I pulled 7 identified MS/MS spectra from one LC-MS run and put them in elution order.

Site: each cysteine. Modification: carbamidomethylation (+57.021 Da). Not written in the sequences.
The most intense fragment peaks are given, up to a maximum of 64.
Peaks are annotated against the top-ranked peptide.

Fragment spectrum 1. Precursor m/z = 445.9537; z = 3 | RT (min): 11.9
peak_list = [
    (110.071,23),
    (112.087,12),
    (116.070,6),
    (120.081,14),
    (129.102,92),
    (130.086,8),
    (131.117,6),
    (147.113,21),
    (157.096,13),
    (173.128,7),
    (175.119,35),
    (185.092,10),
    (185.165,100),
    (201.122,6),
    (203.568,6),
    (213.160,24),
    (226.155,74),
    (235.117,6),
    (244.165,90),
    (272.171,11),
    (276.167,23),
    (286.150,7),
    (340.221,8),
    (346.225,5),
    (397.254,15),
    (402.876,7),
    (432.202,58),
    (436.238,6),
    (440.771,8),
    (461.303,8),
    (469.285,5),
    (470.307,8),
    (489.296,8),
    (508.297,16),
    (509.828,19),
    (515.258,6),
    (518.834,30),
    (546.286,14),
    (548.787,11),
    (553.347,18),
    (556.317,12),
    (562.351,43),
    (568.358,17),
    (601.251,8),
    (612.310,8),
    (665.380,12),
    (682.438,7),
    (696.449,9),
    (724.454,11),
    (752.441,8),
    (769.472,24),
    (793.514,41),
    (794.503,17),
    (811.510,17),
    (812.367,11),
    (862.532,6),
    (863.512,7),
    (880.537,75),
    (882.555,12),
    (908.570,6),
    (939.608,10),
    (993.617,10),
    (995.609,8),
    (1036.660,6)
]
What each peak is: 147.113 y1, 244.165 y2, 811.510 y7, 939.608 y8, 470.307 y8^2+, 1036.660 y9, 518.834 y9^2+, 346.225 y9^3+, 562.351 y10^2+, 213.160 b2, 129.102 y1-H2O, 130.086 y1-NH3, 226.155 y2-H2O, 397.254 y7-H2O^2+, 461.303 y8-H2O^2+, 509.828 y9-H2O^2+, 553.347 y10-H2O^2+, 185.165 a2, 469.285 int(PKSR), 112.087 Imm-R-NH3
Top hit: VISPKSRPVKPK (confidence 0.99)

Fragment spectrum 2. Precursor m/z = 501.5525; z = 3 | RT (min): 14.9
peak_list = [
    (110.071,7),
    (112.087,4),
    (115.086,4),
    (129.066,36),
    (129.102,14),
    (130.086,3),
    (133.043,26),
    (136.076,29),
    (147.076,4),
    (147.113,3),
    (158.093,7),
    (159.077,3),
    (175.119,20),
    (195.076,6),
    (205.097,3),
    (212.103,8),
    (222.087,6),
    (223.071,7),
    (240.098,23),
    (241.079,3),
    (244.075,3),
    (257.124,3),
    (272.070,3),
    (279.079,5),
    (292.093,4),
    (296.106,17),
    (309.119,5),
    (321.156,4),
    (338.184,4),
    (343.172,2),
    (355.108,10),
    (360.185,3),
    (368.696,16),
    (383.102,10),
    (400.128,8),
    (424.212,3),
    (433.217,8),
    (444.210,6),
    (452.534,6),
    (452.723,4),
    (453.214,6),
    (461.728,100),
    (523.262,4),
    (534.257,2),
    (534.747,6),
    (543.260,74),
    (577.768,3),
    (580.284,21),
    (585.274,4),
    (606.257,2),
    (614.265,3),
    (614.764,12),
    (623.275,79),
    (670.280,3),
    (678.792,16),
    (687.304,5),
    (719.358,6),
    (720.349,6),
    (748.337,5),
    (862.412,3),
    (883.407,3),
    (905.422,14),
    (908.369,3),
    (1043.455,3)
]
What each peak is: 175.119 y1, 338.184 y2, 523.262 y4, 580.284 y5, 368.696 y6^2+, 433.217 y7^2+, 461.728 y8^2+, 543.260 y9^2+, 623.275 y10^2+, 687.304 y11^2+, 158.093 y1-NH3, 321.156 y2-NH3, 719.358 y6-NH3, 360.185 y6-NH3^2+, 424.212 y7-H2O^2+, 905.422 y8-NH3, 452.723 y8-H2O^2+, 453.214 y8-NH3^2+, 534.257 y9-H2O^2+, 534.747 y9-NH3^2+, 614.265 y10-H2O^2+, 614.764 y10-NH3^2+, 678.792 y11-NH3^2+, 240.098 b2-H2O, 241.079 b2-NH3, 400.128 b3-H2O, 343.172 int(GER), 112.087 Imm-R-NH3, 133.043 Imm-C(cam), 136.076 Imm-Y
Top hit: EQCYGERGGQYR (confidence 0.99)

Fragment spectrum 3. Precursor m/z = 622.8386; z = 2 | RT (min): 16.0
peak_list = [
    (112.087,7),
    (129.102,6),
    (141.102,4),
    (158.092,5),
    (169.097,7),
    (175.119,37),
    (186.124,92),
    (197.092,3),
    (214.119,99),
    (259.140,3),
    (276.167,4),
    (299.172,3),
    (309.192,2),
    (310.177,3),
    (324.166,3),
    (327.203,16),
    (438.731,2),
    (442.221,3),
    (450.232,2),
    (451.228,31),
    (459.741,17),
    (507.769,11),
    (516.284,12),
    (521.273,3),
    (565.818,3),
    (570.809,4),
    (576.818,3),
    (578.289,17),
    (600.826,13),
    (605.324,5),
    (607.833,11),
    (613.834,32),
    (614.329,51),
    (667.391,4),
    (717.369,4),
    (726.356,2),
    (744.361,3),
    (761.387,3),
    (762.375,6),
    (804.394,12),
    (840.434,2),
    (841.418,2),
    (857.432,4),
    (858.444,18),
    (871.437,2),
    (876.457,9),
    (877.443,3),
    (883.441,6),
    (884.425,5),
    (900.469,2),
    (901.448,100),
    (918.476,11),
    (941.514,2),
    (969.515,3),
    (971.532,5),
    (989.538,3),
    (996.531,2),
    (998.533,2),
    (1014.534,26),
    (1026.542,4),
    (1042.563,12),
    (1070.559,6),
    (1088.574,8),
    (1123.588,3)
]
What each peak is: 175.119 y1, 276.167 y2, 450.232 y4, 521.273 y5, 578.289 y6, 918.476 y9, 459.741 y9^2+, 516.284 y10^2+, 565.818 y11^2+, 214.119 b2, 327.203 b3, 667.391 b6, 969.515 b10, 1070.559 b11, 158.092 y1-NH3, 259.140 y2-NH3, 717.369 y7-NH3, 804.394 y8-NH3, 900.469 y9-H2O, 901.448 y9-NH3, 451.228 y9-NH3^2+, 1014.534 y10-NH3, 507.769 y10-NH3^2+, 197.092 b2-NH3, 309.192 b3-H2O, 310.177 b3-NH3, 186.124 a2, 941.514 a10, 1042.563 a11, 613.834 prec-H2O^2+, 614.329 prec-NH3^2+, 112.087 Imm-R-NH3
Top hit: NVLPSRGASSTR (confidence 0.99)

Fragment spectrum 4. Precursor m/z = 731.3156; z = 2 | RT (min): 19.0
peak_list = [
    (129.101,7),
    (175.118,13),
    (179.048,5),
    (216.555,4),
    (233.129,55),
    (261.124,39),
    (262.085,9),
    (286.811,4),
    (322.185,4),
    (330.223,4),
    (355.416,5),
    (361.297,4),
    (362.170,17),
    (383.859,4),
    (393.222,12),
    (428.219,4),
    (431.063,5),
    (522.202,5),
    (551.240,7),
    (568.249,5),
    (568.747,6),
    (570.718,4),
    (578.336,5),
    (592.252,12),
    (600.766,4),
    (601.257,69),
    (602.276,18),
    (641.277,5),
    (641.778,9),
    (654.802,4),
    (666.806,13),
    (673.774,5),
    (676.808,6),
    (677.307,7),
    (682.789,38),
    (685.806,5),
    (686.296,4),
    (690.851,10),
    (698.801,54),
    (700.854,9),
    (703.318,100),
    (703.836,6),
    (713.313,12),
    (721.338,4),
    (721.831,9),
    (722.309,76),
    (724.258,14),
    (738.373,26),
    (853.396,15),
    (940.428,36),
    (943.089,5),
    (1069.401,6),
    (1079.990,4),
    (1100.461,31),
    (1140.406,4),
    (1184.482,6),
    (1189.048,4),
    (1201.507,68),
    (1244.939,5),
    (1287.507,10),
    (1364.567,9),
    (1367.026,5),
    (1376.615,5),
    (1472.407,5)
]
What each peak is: 175.118 y1, 322.185 y2, 393.222 y3, 578.336 y5, 738.373 y6, 853.396 y7, 940.428 y8, 1100.461 y9, 1201.507 y10, 601.257 y10^2+, 1364.567 y11, 682.789 y11^2+, 261.124 b2, 362.170 b3, 522.202 b4, 724.258 b6, 1069.401 b9, 570.718 b10^2+, 1287.507 b11, 721.338 y6-NH3, 1184.482 y10-NH3, 592.252 y10-H2O^2+, 673.774 y11-H2O^2+, 233.129 a2, 722.309 prec-H2O^2+, 262.085 int(TC)
Top hit: PYTCSDCGKAFR (confidence 0.99)

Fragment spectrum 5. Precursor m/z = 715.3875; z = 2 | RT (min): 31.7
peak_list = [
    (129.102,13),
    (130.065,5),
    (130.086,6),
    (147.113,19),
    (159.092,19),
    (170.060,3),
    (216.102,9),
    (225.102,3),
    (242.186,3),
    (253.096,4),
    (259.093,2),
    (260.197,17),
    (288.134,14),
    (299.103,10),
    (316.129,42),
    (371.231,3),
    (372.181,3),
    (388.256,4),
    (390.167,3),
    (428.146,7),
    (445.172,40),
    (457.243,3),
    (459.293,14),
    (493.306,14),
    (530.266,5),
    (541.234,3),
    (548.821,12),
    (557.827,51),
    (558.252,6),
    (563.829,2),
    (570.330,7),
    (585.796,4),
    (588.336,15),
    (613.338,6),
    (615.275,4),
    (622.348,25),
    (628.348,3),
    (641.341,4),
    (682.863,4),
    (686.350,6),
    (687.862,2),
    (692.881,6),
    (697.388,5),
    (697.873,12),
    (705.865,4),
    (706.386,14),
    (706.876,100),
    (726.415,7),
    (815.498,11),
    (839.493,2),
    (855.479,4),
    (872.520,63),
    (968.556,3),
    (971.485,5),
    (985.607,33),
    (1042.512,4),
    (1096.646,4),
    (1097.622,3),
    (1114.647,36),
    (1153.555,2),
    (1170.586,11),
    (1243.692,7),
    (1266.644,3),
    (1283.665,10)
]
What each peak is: 147.113 y1, 260.197 y2, 388.256 y3, 459.293 y4, 588.336 y5, 815.498 y7, 872.520 y8, 985.607 y9, 493.306 y9^2+, 1114.647 y10, 557.827 y10^2+, 1243.692 y11, 622.348 y11^2+, 316.129 b2, 445.172 b3, 558.252 b4, 615.275 b5, 971.485 b8, 1042.512 b9, 1170.586 b10, 585.796 b10^2+, 1283.665 b11, 129.102 y1-H2O, 130.086 y1-NH3, 242.186 y2-H2O, 371.231 y3-NH3, 570.330 y5-H2O, 1096.646 y10-H2O, 1097.622 y10-NH3, 548.821 y10-H2O^2+, 613.338 y11-H2O^2+, 1153.555 b10-NH3, 1266.644 b11-NH3, 288.134 a2, 706.386 prec-H2O^2+, 706.876 prec-NH3^2+, 259.093 int(EE), 457.243 int(KEAQ), 159.092 Imm-W
Top hit: WEELGVKEAQLK (confidence 0.99)

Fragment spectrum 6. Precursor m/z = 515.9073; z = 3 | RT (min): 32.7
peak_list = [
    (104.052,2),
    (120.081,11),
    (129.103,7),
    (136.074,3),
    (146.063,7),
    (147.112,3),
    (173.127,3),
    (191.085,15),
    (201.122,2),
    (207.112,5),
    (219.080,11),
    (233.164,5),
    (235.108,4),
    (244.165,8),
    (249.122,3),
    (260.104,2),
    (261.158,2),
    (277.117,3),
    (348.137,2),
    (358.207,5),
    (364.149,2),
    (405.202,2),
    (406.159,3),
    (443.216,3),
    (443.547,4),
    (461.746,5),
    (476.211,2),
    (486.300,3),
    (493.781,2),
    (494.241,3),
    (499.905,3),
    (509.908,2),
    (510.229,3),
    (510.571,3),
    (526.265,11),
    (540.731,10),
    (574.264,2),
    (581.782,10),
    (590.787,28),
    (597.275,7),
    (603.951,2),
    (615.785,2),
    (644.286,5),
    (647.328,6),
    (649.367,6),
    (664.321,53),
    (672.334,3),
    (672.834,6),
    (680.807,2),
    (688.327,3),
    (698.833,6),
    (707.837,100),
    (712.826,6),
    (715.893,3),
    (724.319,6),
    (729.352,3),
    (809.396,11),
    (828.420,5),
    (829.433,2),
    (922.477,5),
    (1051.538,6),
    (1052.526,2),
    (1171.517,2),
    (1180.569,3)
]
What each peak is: 147.112 y1, 244.165 y2, 358.207 y3, 486.300 y4, 649.367 y5, 809.396 y6, 405.202 y6^2+, 922.477 y7, 461.746 y7^2+, 526.265 y8^2+, 1180.569 y9, 590.787 y9^2+, 664.321 y10^2+, 443.216 y10^3+, 707.837 y11^2+, 219.080 b2, 129.103 y1-H2O, 581.782 y9-H2O^2+, 698.833 y11-H2O^2+, 348.137 b3-H2O, 191.085 a2, 509.908 prec-H2O^3+, 510.229 prec-NH3^3+, 207.112 int(SF-CO), 235.108 int(SF), 249.122 int(FE-CO), 277.117 int(FE), 364.149 int(SFE), 406.159 int(FEE), 104.052 Imm-M, 120.081 Imm-F, 136.074 Imm-Y, 443.547 y10^3+ iso1
Top hit: MSFEELCYKNPK (confidence 0.99)

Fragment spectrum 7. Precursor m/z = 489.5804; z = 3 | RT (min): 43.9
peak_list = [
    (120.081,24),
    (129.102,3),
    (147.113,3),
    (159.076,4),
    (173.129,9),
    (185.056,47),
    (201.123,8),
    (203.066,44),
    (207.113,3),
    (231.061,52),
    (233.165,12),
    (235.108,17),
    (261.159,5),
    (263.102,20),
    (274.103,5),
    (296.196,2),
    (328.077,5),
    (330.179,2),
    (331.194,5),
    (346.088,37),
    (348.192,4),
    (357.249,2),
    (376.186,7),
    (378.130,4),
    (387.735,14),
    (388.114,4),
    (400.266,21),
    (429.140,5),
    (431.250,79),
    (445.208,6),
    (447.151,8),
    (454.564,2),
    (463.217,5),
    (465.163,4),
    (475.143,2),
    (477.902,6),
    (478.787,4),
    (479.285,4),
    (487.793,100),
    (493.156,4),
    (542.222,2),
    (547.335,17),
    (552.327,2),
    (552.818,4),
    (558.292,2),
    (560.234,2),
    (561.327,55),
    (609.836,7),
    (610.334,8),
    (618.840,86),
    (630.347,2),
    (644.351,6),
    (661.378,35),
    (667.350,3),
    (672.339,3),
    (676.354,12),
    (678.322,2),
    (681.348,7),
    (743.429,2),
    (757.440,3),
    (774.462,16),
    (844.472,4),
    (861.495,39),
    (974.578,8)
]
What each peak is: 147.113 y1, 400.266 y3, 547.335 y4, 661.378 y5, 331.194 y5^2+, 774.462 y6, 387.735 y6^2+, 861.495 y7, 431.250 y7^2+, 974.578 y8, 487.793 y8^2+, 561.327 y9^2+, 618.840 y10^2+, 676.354 y11^2+, 231.061 b2, 346.088 b3, 493.156 b4, 129.102 y1-H2O, 644.351 y5-NH3, 757.440 y6-NH3, 844.472 y7-NH3, 478.787 y8-H2O^2+, 552.327 y9-H2O^2+, 552.818 y9-NH3^2+, 609.836 y10-H2O^2+, 667.350 y11-H2O^2+, 328.077 b3-H2O, 475.143 b4-H2O, 203.066 a2, 465.163 a4, 173.129 int(LS-CO), 201.123 int(LS), 233.165 int(FL-CO), 235.108 int(DF-CO), 261.159 int(FL), 263.102 int(DF), 330.179 int(FLS-H2O), 348.192 int(FLS), 376.186 int(DFL), 378.130 int(DDF), 463.217 int(DFLS), 120.081 Imm-F, 479.285 y8-H2O^2+ iso1, 610.334 y10-H2O^2+ iso1
Top hit: DDDFLSLNFPRK (confidence 0.99)

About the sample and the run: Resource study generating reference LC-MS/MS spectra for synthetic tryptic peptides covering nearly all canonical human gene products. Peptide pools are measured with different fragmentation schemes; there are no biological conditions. Fragmentation: HCD. Material: synthetic peptides.